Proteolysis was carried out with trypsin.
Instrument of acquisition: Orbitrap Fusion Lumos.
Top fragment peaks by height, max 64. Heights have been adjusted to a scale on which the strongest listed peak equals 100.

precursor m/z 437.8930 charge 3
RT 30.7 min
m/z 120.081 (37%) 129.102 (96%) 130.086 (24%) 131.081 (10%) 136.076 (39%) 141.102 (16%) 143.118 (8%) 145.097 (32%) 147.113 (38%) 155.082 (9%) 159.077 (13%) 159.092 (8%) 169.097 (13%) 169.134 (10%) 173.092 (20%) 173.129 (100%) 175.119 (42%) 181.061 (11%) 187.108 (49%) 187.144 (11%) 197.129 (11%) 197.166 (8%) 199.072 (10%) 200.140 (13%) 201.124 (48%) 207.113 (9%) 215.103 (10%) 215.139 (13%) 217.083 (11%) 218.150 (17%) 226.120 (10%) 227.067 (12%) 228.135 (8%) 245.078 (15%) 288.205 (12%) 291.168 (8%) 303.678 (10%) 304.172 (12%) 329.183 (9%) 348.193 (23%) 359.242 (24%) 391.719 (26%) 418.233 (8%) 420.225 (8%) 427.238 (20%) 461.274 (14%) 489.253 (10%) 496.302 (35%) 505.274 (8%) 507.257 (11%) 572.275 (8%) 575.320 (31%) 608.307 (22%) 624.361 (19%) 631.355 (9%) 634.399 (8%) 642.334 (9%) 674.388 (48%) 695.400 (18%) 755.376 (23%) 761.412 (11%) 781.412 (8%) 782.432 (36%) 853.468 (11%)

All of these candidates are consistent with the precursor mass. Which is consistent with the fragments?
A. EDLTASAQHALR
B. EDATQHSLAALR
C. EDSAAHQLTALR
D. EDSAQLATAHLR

EDLTASAQHALR, option A. b and y ions matched in the spectrum: 11 for A, 4 for B, 4 for C and 4 for D.

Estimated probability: 0.99
Assignments: {"175.119": "y1", "217.083": "a2", "227.067": "b2-H2O", "245.078": "b2", "288.205": "y2", "304.172": "y5-NH3^2", "359.242": "y3", "391.719": "y7^2", "418.233": "y8-H2O^2", "427.238": "y8^2", "496.302": "y4", "624.361": "y5", "695.400": "y6", "782.432": "y7", "853.468": "y8"}